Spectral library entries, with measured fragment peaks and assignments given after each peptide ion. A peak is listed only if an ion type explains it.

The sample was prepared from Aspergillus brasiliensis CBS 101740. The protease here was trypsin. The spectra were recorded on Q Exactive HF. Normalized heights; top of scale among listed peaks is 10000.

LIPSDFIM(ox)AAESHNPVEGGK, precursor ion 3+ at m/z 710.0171
199.180=10000 [a2]
586.321=6948 [y6]
634.627=4163 [y18+++]
300.119=3855 [internal PSD]
447.187=3831 [internal PSDF]
1195.568=3721 [y12]
919.434=3398 [y18-CH4SO++]
261.157=3274 [y3]
951.440=3086 [y18++]
1053.495=2810 [y10]
700.355=2803 [y7]
227.176=2356 [b2]
1342.613=2343 [y13]
924.454=2156 [y9]
728.346=2086 [y14++]
870.909=2003 [y17-CH4SO++]
1124.521=1943 [y11]
902.900=1818 [y17++]
390.197=1781 [y4]
560.269=1674 [internal PSDFI]
859.382=1454 [y16++]
671.800=1443 [y13++]
462.728=1433 [y9++]
350.134=1404 [internal SDF]
How sure: very strong

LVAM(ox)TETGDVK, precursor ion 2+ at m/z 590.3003
185.164=10000 [a2]
213.160=4771 [b2]
86.097=3948 [imm. L/I]
749.366=3479 [y7]
903.442=3232 [y9-CH4SO]
967.440=2703 [y9]
246.181=2502 [y2]
147.113=1476 [y1]
519.283=1376 [y5]
129.102=1351 [y1-H2O]
219.079=1149 [internal AM(ox)]
648.312=1123 [y6]
896.394=967 [y8]
475.214=845 [y9-H2O++]
731.354=646 [y7-H2O]
832.403=630 [y8-CH4SO]
284.195=615 [b3]
439.698=601 [y8-H2O++]
418.227=535 [y4]
84.081=521 [imm. K-NH3]
130.086=517 [y1-NH3]
448.698=359 [y8++]
How sure: very strong

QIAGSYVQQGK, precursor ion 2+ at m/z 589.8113
214.154=10000 [a2]
147.113=9869 [y1]
129.102=8363 [y1-H2O]
937.467=6979 [y9]
84.081=5854 [imm. K-NH3]
130.086=5652 [y1-NH3]
136.076=5507 [imm. Y]
86.097=4557 [imm. L/I]
580.802=3206 [parent-H2O++]
559.316=2678 [y5]
129.066=2488 [internal AG]
722.372=2455 [y6]
460.251=2364 [y4]
332.191=2333 [y3]
442.243=2312 [y4-H2O]
242.150=2256 [b2]
443.222=2060 [y4-NH3]
315.163=1972 [y3-NH3]
296.158=1769 [b3-NH3]
204.134=1697 [y2]
866.438=1582 [y8]
How sure: very strong

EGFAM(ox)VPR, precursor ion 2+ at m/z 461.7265
120.081=10000 [imm. F]
272.171=4388 [y2]
70.066=3323 [imm. P]
589.310=2481 [y5]
387.165=2382 [b4-H2O]
175.119=2350 [y1]
518.272=2161 [y4]
371.238=2090 [y3]
316.128=1740 [b3-H2O]
454.277=1696 [y4-CH4SO]
525.310=1636 [y5-CH4SO]
84.045=1528 [imm. E-H2O]
72.081=1318 [imm. V]
102.055=1115 [a1]
169.060=1101 [b2-H2O]
How sure: very strong